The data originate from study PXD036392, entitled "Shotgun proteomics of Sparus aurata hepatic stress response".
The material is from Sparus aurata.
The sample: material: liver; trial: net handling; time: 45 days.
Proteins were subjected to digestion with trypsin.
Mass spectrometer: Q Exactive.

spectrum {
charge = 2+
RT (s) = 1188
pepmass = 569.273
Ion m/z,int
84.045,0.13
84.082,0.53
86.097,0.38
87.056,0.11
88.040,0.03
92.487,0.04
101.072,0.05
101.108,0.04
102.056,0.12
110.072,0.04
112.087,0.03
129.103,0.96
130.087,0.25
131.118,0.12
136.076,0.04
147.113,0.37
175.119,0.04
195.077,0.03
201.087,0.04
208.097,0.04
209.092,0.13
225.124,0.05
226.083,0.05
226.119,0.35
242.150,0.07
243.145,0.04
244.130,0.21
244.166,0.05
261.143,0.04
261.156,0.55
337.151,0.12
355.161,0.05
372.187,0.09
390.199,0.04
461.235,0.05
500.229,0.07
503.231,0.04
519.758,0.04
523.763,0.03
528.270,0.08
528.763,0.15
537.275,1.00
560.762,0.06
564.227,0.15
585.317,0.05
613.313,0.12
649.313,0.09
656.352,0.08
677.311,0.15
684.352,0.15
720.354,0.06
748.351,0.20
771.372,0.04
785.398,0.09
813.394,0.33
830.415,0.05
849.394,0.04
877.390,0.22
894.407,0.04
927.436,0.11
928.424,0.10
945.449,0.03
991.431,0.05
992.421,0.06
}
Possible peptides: {"RM(ox)EMLAENK": "55%", "RMEM(ox)LAENK": "45%"}
Protein match: Cytochrome P450, family 2, subfamily X, polypeptide 9 (LOC115586055, A0A671VMC7) | Residues: 298-306
Fragment ions (first sequence):
  147.113 y1
  261.156 y2
  390.199 y3
  461.235 y4
  564.227 b4
  677.311 b5
  748.351 b6
  877.390 b7
  991.431 b8
  129.103 y1-H2O
  130.087 y1-NH3
  243.145 y2-H2O
  244.130 y2-NH3
  372.187 y3-H2O
  500.229 b4-CH4SO
  613.313 b5-CH4SO
  684.352 b6-CH4SO
  813.394 b7-CH4SO
  927.436 b8-CH4SO
  649.313 a5
  720.354 a6
  849.394 a7
  537.275 prec-CH4SO++
  560.762 prec-NH3++
  84.045 immonium E-H2O
  84.082 immonium K-NH3
  86.097 immonium L/I
  87.056 immonium N
  101.108 immonium K
  102.056 immonium E
  112.087 immonium R-NH3